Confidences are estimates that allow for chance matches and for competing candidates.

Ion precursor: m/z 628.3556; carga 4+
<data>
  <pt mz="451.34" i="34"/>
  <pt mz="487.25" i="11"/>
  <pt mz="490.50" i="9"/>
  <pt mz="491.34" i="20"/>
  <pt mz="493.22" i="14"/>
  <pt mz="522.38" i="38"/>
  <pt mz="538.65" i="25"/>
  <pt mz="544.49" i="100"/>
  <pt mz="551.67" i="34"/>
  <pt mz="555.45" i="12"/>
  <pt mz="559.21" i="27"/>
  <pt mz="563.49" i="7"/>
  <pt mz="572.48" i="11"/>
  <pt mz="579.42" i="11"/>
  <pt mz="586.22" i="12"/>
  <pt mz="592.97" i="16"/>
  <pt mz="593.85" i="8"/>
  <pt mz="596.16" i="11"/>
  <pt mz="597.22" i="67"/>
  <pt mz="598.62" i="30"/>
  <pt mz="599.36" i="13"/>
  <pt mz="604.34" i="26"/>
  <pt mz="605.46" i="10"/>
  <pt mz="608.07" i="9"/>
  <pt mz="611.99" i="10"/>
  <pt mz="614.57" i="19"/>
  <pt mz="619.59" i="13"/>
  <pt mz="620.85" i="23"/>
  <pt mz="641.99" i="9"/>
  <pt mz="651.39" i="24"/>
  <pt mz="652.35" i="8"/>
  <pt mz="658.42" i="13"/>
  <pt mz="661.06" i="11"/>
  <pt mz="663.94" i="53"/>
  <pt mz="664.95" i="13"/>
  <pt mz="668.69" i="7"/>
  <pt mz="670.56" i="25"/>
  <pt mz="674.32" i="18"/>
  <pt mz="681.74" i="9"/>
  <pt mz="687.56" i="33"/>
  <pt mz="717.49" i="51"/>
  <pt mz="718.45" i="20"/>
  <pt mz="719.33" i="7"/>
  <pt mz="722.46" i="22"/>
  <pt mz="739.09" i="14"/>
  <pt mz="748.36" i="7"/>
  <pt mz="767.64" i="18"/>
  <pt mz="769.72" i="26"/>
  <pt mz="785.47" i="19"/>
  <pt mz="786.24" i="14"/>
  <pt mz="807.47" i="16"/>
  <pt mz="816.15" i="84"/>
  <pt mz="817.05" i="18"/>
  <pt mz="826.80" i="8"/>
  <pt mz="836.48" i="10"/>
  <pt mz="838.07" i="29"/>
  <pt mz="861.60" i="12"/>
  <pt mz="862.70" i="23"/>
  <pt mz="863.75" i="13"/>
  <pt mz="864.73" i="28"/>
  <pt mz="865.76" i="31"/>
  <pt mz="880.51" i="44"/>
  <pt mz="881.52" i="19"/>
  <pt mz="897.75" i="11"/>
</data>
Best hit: (tmtpro)-ADIIYPGHGPVIHNAEAK(tmtpro) (confident)
Mods: a TMTpro tag on the N-terminus and a TMTpro tag on K18
Molecular formula: C102[13C]14H182N26[15N]4O31
Monoisotopic mass: 2509.3938 Da
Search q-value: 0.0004
Order not fixed by the main ion series: A1-D2, P10-I12
Annotated peaks: y1 451.34; b2 491.34; y2 522.38; y13³⁺ 544.49; b14³⁺ 597.22; b3 604.34; b3 iso1 605.46; y9²⁺ 641.99; y3 651.39; y3 iso1 652.35; y10²⁺ 670.56; b17³⁺ 687.56; b4 717.49; b4 iso1 718.45; y4 722.46; y11²⁺ 739.09; y12²⁺ 767.64; b12²⁺ 769.72; y13²⁺ 816.15; y5 836.48; b13²⁺ 838.07; b5 880.51; b5 iso1 881.52; y14²⁺ 897.75

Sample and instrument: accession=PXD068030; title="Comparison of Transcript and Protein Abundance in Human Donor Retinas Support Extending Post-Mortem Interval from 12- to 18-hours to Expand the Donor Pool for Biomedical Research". The sample was sourced from Homo sapiens. Experimental condition: material: retina (macular punch inferior to fovea); mixed in multiplex: post-mortem interval 12 h and 18 h, 7 donors; fraction: high pH fraction 24% acetonitrile. Proteins were cut into peptides with trypsin. Instrument and fragmentation method: Orbitrap Eclipse, CID. Expect fragment mass errors of up to 0.5 m/z.